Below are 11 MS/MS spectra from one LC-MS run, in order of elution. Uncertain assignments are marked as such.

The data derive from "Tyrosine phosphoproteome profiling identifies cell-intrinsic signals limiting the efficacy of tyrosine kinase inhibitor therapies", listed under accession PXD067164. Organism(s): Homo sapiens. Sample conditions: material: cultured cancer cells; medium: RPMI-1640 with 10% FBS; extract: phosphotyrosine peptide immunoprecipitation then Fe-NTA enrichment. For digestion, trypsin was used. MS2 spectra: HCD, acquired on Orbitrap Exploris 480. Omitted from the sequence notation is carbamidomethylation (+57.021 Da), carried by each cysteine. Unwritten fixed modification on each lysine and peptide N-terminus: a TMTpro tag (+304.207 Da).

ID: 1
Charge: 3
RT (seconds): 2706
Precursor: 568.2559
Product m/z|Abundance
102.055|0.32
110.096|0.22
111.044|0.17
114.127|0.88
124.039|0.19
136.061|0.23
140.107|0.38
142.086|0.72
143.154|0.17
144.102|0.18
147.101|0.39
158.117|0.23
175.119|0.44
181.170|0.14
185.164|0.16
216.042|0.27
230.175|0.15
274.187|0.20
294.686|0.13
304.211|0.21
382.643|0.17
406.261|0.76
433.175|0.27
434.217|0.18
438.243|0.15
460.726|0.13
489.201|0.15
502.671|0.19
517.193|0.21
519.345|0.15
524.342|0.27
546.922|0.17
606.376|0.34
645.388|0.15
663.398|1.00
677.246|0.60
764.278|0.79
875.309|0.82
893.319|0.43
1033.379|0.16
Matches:
* TLSGM(ox)ESY(ph)CVR | 0.99
PTMs: oxidation on M5 and phosphorylation on Y8 | Backbone bonds with an ion: 10 of 10 | Source protein: T-complex protein 1 subunit delta (CCT4, P50991) | Protein's organism: Homo sapiens
Fragment assignments:
- E immonium, 102.055
- y1, 175.119
- Y(ph) immonium, 216.042
- y2, 274.187
- y5^2+, 382.643
- b1, 406.261
- y3, 434.217
- b2, 519.345
- precursor-CH4SO^3+, 546.922
- b3, 606.376
- b4-H2O, 645.388
- b4, 663.398
- y4, 677.246
- y5, 764.278
- y6-H2O, 875.309
- y6, 893.319
- y8-CH4SO, 1033.379

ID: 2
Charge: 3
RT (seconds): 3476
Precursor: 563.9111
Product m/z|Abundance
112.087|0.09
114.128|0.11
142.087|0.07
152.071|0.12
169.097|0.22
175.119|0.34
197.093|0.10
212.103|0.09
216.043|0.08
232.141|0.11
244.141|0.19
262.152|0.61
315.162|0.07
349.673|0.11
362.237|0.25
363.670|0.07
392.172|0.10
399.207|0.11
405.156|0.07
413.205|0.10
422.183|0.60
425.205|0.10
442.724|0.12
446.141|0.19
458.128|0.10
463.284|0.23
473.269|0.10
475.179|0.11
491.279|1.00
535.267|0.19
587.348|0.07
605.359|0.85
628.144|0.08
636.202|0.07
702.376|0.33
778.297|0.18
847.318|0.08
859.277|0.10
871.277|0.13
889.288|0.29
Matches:
* GEYLMDY(ph)DGSR | 0.65
* GEY(ph)LMDYDGSR | 0.20
* anything else | 0.15
Source protein: Zinc finger translocation-associated protein (ZFTA, C9JLR9) | Protein's organism: Homo sapiens
Fragment assignments for the first candidate:
- R-NH3 immonium, 112.087
- y1, 175.119
- Y(ph) immonium, 216.043
- y2-H2O, 244.141
- y2, 262.152
- b1, 362.237
- a2, 463.284
- b2-H2O, 473.269
- b2, 491.279

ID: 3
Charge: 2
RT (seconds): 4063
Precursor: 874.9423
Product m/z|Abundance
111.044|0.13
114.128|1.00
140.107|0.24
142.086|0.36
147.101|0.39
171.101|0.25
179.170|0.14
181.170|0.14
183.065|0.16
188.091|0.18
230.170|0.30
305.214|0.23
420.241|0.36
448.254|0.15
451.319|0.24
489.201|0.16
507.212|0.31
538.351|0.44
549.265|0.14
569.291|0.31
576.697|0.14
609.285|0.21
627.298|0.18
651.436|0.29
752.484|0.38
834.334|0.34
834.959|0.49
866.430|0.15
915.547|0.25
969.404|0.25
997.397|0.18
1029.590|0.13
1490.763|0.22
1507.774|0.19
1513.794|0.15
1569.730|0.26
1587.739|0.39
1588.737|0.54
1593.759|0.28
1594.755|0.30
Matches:
* DGY(ph)NYTLSK | 0.99
PTMs: phosphorylation on Y3 | Backbone bonds with an ion: 7 of 8 | Source protein: Protein S100-A11 (S100A11, P31949) | Protein's organism: Homo sapiens
Fragment assignments:
- intact tag, 305.214
- b1, 420.241
- y1, 451.319
- y2, 538.351
- y3, 651.436
- y4, 752.484
- b4, 834.334
- precursor-NH3^2+, 866.430
- y5, 915.547
- a5, 969.404
- b5, 997.397
- y6, 1029.590

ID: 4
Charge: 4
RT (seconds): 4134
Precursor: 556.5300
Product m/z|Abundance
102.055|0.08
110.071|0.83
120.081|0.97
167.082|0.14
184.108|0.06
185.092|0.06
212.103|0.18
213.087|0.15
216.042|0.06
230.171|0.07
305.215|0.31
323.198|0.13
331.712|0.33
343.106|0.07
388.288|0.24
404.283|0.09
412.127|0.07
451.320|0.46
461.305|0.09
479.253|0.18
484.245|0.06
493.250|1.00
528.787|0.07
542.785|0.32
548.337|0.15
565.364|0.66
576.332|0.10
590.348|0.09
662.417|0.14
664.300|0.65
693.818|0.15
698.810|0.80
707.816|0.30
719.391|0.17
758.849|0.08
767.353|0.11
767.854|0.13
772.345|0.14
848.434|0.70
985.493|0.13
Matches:
* VGEEEHVY(ph)SFPNK | 0.99
PTMs: phosphorylation on Y8 | Backbone bonds with an ion: 12 of 12 | Source protein: Paxillin (PXN, P49023) | Protein's organism: Homo sapiens
Fragment assignments:
- E immonium, 102.055
- H immonium, 110.071
- F immonium, 120.081
- internal PN-CO, 184.108
- internal PN, 212.103
- Y(ph) immonium, 216.042
- intact tag, 305.215
- y3-NH3^2+, 323.198
- y3^2+, 331.712
- internal VY(ph), 343.106
- b1, 404.283
- y1, 451.320
- b2, 461.305
- b6-H2O^2+, 484.245
- b6^2+, 493.250
- b7^2+, 542.785
- y2-NH3, 548.337
- y2, 565.364
- b3, 590.348
- y3, 662.417
- b8^2+, 664.300
- b9-H2O^2+, 698.810
- b9^2+, 707.816
- b4, 719.391
- b10-H2O^2+, 772.345
- b5, 848.434
- b6, 985.493

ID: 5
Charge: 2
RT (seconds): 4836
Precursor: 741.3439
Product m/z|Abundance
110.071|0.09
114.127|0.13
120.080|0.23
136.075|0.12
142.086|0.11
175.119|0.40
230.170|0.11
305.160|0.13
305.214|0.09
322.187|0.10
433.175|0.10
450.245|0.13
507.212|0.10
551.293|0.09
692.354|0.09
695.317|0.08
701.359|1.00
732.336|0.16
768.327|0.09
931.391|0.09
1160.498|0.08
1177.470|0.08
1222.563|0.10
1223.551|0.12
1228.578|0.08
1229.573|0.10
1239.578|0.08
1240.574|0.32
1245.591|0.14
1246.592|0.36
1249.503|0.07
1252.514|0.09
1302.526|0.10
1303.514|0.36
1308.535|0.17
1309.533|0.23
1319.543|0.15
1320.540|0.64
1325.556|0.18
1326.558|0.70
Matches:
* YY(ph)GYTGAFR | 0.90
* Y(ph)YGYTGAFR | 0.05
PTMs: phosphorylation on Y2 | Backbone bonds with an ion: 5 of 8
Fragment assignments for the first candidate:
- F immonium, 120.080
- Y immonium, 136.075
- y1, 175.119
- y2-NH3, 305.160
- intact tag, 305.214
- y2, 322.187
- y4, 450.245
- y5, 551.293
- precursor-H3PO4^2+, 692.354
- precursor-H2O^2+, 732.336
- b3, 768.327
- b4, 931.391
- b7, 1160.498

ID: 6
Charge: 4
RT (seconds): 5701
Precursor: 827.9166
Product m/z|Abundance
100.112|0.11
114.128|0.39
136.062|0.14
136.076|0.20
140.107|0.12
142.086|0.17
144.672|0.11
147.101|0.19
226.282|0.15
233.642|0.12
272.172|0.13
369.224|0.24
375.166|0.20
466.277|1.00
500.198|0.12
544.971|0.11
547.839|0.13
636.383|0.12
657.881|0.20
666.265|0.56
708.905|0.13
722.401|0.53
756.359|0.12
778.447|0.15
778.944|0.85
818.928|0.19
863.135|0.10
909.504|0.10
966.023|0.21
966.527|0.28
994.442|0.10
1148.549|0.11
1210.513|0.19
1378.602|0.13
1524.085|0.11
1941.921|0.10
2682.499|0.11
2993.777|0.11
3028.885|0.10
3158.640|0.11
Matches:
* VKEEGYELPYNPATDDY(ph)AVPPPR | 0.99
PTMs: phosphorylation on Y17 | Backbone bonds with an ion: 11 of 22 | Source protein: Docking protein 1 (DOK1, Q99704) | Protein's organism: Homo sapiens
Fragment assignments:
- Y immonium, 136.076
- y4^2+, 233.642
- y2, 272.172
- y3, 369.224
- internal PYN, 375.166
- y4, 466.277
- internal PATDD, 500.198
- b4^2+, 547.839
- y6, 636.383
- b6^2+, 657.881
- b7^2+, 722.401
- b8^2+, 778.944
- b11^2+, 966.023
- b11^2+ iso1, 966.527
- y8, 994.442
- y10, 1210.513
- y12, 1378.602

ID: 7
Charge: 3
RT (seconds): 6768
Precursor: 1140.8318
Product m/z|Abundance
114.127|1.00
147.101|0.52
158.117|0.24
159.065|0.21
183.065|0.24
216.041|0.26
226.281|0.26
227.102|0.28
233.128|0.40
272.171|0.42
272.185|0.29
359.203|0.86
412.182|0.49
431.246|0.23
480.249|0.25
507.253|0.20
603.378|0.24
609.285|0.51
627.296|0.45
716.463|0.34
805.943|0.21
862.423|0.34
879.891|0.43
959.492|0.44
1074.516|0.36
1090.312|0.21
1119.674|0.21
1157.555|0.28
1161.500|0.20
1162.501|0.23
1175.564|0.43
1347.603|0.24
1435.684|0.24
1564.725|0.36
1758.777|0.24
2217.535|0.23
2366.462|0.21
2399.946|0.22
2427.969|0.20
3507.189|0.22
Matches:
* GIQLY(ph)DTPYEPEGQSVDS(ph)DSESTVSPR | 0.80
* anything else | 0.20
Fragment assignments:
- Y(ph) immonium, 216.041
- internal EP, 227.102
- y2, 272.171
- y3, 359.203
- internal PEGQ, 412.182
- b3, 603.378
- b4, 716.463
- y8, 862.423
- y17-H3PO4^2+, 879.891
- b5, 959.492
- b6, 1074.516
- b7-H2O, 1157.555
- y11-H3PO4, 1161.500
- y11-H3PO4 iso1, 1162.501
- b7, 1175.564
- y13-H3PO4, 1347.603
- b9, 1435.684
- b10, 1564.725
- y17-H3PO4, 1758.777

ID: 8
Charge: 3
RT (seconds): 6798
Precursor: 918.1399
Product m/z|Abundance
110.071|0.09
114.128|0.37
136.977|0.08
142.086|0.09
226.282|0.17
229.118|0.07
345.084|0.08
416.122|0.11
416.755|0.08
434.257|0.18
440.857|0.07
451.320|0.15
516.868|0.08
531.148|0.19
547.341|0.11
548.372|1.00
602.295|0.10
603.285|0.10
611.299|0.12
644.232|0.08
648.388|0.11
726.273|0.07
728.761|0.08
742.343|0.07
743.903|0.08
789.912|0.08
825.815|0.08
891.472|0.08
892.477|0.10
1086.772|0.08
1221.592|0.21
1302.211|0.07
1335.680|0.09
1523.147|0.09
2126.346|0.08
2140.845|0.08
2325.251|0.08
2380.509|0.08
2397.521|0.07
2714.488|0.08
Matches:
* EITQDTNDITY(ph)ADLNLPK | 0.85
* anything else | 0.15
PTMs: phosphorylation on Y11 | Backbone bonds with an ion: 7 of 17 | Source protein: Tyrosine-protein phosphatase non-receptor type substrate 1 (SIRPA, P78324) | Protein's organism: Homo sapiens
Fragment assignments:
- internal TY(ph)A, 416.122
- b1, 434.257
- y1, 451.320
- internal TY(ph)AD, 531.148
- b2, 547.341
- y2, 548.372
- b3, 648.388
- b5, 891.472
- b8, 1221.592

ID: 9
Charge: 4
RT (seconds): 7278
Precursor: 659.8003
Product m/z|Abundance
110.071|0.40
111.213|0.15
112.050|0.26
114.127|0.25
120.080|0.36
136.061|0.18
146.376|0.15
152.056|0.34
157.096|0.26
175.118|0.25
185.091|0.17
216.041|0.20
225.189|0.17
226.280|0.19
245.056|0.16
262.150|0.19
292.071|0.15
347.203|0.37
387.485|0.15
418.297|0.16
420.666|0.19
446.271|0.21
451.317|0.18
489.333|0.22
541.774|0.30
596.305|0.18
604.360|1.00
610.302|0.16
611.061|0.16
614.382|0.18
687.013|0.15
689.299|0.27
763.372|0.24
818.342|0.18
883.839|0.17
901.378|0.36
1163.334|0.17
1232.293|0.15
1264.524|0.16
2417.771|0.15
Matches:
* IADPEHDHTGFLT(ph)EY(ph)VATR | 0.98
PTMs: phosphorylation on T13 and phosphorylation on Y15 | Backbone bonds with an ion: 10 of 18 | Source protein: Mitogen-activated protein kinase 3 (MAPK3, P27361) | Protein's organism: Homo sapiens
Fragment assignments:
- H immonium, 110.071
- F immonium, 120.080
- y1, 175.118
- Y(ph) immonium, 216.041
- y3, 347.203
- b1, 418.297
- y4, 446.271
- b2, 489.333
- b7^2+, 541.774
- b3, 604.360
- b8^2+, 610.302
- y5, 689.299
- y6, 818.342
- y7-H3PO4, 901.378

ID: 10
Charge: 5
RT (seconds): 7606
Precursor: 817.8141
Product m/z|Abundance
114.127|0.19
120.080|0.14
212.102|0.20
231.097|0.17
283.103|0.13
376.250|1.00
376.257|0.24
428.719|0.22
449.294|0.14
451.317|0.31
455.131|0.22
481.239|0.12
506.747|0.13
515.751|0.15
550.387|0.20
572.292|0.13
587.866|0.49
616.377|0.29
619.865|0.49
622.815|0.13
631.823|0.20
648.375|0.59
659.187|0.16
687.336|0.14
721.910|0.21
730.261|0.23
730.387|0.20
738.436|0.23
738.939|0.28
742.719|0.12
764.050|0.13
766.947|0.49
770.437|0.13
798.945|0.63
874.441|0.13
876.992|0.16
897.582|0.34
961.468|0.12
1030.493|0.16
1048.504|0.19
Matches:
* APPCSGSSITEIINPNY(ph)M(ox)GVGPFGPPM(ox)PLHVK | 0.45
* APPCSGSSIT(ph)EIINPNYM(ox)GVGPFGPPM(ox)PLHVK | 0.30
* APPCSGSS(ph)ITEIINPNYM(ox)GVGPFGPPM(ox)PLHVK | 0.10
Source protein: Phosphatidylinositol 3,4,5-trisphosphate 5-phosphatase 1 (INPP5D, Q92835) | Protein's organism: Homo sapiens
Fragment assignments for the first candidate:
- F immonium, 120.080
- internal NP, 212.102
- internal TE, 231.097
- b1, 376.250
- y5^2+, 449.294
- y1, 451.317
- internal PNY(ph), 455.131
- y2, 550.387
- y8-CH4SO^2+, 587.866
- y9-CH4SO^2+, 616.377
- y8^2+, 619.865
- y9^2+, 648.375
- internal PNY(ph)M(ox)G, 659.187
- y10^2+, 721.910
- b4, 730.387
- y11-CH4SO^2+, 738.436
- y11-CH4SO^2+ iso1, 738.939
- y12-CH4SO^2+, 766.947
- y11^2+, 770.437
- y12^2+, 798.945
- b6, 874.441
- y14^2+, 876.992
- y5, 897.582
- b7, 961.468
- b8-H2O, 1030.493
- b8, 1048.504

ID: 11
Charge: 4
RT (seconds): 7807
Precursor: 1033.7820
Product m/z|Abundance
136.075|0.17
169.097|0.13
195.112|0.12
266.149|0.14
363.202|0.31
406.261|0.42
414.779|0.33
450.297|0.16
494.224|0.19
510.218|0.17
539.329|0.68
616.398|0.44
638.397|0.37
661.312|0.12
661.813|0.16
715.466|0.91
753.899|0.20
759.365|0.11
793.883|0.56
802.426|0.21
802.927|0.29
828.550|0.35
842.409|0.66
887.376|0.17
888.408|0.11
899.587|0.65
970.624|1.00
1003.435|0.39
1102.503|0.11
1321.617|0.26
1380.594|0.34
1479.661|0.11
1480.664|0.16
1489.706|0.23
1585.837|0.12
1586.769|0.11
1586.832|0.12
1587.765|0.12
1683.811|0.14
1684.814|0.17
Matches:
* TPLVLAAPPPDSPPAEDVYDVPPPAPDLY(ph)DVPPGLR | 0.90
PTMs: phosphorylation on Y29 | Backbone bonds with an ion: 12 of 35 | Source protein: Breast cancer anti-estrogen resistance protein 1 (BCAR1, P56945) | Protein's organism: Homo sapiens
Fragment assignments:
- Y immonium, 136.075
- internal AP, 169.097
- internal PP, 195.112
- internal APP, 266.149
- internal APPP, 363.202
- b1, 406.261
- internal PPPDS, 494.224
- internal PPAED, 510.218
- y5, 539.329
- b3, 616.398
- y6, 638.397
- y11^2+, 661.312
- y11^2+ iso1, 661.813
- b4, 715.466
- y14^2+, 793.883
- b5, 828.550
- y15^2+, 842.409
- b6, 899.587
- b7, 970.624
- y11, 1321.617
- y13, 1489.706
- y14, 1586.769
- y14 iso1, 1587.765
- y15, 1683.811
- y15 iso1, 1684.814